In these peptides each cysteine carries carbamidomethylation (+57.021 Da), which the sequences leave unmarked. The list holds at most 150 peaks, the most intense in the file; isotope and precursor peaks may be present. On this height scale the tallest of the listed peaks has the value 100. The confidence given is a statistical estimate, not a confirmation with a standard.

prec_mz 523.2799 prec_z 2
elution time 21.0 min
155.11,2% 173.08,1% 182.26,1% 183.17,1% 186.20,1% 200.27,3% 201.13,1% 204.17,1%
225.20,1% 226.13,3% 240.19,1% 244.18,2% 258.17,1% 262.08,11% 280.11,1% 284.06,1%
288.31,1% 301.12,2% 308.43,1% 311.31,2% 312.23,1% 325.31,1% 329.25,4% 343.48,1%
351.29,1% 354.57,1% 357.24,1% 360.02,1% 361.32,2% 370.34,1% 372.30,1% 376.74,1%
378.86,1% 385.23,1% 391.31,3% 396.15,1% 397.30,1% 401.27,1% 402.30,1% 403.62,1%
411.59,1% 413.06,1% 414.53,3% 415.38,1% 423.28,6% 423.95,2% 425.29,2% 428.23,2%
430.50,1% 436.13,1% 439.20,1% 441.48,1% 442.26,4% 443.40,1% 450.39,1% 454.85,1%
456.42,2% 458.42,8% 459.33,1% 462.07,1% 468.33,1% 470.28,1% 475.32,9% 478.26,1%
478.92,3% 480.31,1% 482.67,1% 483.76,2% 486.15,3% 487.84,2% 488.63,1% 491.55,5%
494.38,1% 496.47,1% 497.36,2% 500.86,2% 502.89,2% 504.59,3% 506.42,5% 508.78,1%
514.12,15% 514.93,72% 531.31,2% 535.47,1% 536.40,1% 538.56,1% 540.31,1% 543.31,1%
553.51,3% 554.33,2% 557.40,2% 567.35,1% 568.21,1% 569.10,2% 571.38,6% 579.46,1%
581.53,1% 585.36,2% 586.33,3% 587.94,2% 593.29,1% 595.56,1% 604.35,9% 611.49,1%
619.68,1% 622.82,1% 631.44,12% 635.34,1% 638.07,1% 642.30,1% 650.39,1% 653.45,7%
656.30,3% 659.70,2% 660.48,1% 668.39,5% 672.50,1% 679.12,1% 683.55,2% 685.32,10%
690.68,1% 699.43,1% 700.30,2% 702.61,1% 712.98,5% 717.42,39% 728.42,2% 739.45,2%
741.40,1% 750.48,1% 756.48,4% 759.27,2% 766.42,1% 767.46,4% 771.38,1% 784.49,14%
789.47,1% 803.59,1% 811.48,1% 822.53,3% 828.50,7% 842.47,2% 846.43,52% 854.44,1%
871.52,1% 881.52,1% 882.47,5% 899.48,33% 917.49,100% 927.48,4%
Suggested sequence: KAELENVDK [confident, 99%]
Formula: C44H76N12O17; Calculated mass: 1044.5451 Da; Matched intensity: 56%; Cleavages seen: 8 of 8; Order taken from the database: none
Peak identities: 262.08 = y2+, 361.32 = y3+, 475.32 = y4+, 604.35 = y5+, 717.42 = y6+, 846.43 = y7+, 917.49 = y8+, 200.27 = b2+, 329.25 = b3+, 442.26 = b4+, 571.38 = b5+, 685.32 = b6+, 784.49 = b7+, 899.48 = b8+, 586.33 = y5-H2O+, 700.30 = y6-NH3+, 828.50 = y7-H2O+, 425.29 = b4-NH3+, 668.39 = b6-NH3+, 767.46 = b7-NH3+, 882.47 = b8-NH3+, 756.48 = a7+, 514.12 = parent-H2O++, 443.40 = b4+ M+1

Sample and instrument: Recorded for this sample: run type: fraction series; organism: Candidatus Nanohaloarchaeum antarcticus with Halorubrum lacusprofundi (enrichment co-culture); material: cells (whole cell protein extract); extract: SDS-PAGE gel slice, in-gel trypsin digest; fraction: gel slice below 52 kDa. The proteins had been digested by trypsin. Mass spectrometer: Orbitrap Fusion Lumos. The fragment scans are low resolution (about ±0.5 m/z).